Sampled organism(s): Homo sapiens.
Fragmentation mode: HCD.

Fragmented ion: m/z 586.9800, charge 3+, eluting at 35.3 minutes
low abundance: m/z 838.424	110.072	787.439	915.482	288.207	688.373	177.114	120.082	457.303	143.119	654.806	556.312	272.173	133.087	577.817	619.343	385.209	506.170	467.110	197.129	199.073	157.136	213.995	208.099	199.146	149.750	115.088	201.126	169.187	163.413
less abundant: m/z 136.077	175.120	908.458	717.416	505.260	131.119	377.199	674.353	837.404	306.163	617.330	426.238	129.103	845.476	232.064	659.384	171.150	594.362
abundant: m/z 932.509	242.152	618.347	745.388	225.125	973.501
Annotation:
  932.509 y8
  618.347 y5
  175.120 y1
  717.416 y6
  505.260 y4
  377.199 y3
  306.163 y2
  845.476 y7
  915.482 y8-NH3
  619.343 b10-NH3²⁺
Proposed peptide: (carb)-RTERLQSQVLQAMR - good, 90%
PTMs: carbamylation on the N-terminus | Elemental formula: C71H127N27O23S | Calculated monoisotopic mass: 1757.9319 Da | Precursor error: -7.8 ppm | Backbone bonds with an ion: 8 of 13 | Protein: NADH dehydrogenase [ubiquinone] 1 alpha subcomplex assembly factor 3 (NDUFAF3, Q9BU61) | Position in protein: 122-135 | Precursor neutral mass: 1757.918 Da | Stretches of unproven order: R1-Q6